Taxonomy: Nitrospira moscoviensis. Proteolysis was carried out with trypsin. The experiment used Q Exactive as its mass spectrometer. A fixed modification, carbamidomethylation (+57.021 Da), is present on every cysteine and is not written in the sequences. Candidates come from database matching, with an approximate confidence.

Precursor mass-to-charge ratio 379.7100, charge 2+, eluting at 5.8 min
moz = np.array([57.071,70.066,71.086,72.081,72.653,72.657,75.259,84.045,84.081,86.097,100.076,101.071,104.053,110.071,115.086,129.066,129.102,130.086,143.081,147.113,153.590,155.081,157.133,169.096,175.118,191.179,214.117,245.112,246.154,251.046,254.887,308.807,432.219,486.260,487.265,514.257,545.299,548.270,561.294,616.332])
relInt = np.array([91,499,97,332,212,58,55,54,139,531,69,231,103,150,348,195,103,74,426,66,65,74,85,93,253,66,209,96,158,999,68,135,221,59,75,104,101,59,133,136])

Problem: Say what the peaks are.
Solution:
86.097 → imm(L/I)
143.081 → b2
115.086 → a2
175.118 → y1
432.219 → y4
214.117 → b3
246.154 → y2
616.332 → y6
545.299 → y5
84.045 → imm(E-H2O)

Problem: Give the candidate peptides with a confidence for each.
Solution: AAALGEAR, confident, 99%

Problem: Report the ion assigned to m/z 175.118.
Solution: The peak at m/z 175.118 is assigned to y1, which represents the last residue (R), charge 1+.

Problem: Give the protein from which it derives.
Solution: Uncharacterized protein (NITMOv2_0793, A0A0K2G8E1), residues 246 to 253.

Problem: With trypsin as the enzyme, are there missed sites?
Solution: None were missed.